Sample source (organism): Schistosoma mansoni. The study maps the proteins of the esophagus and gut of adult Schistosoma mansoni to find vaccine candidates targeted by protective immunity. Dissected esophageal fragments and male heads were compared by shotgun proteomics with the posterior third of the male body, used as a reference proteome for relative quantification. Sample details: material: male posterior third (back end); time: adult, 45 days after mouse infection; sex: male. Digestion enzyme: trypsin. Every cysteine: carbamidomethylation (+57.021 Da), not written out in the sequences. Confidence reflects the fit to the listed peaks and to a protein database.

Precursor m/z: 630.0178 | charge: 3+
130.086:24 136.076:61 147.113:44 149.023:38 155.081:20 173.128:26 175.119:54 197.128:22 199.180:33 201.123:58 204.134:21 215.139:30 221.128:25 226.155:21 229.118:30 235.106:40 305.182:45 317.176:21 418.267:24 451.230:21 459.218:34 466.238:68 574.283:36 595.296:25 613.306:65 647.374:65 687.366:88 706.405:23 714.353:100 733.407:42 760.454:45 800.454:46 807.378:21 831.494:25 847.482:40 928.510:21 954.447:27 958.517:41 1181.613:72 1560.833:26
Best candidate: KTQSELLQEALTQITGK 0.99
Modified residues: none
Monoisotopic mass: 1887.0313 Da
Explained intensity: 35%
Species: Schistosoma mansoni
Assignments:
mz,ion
147.11,y1
204.13,y2
305.18,y3
418.27,y4
647.37,y6
760.45,y7
831.49,y8
574.28,b5
687.37,b6
800.45,b7
928.51,b8
130.09,y1-NH3
201.12,y4-NH3^2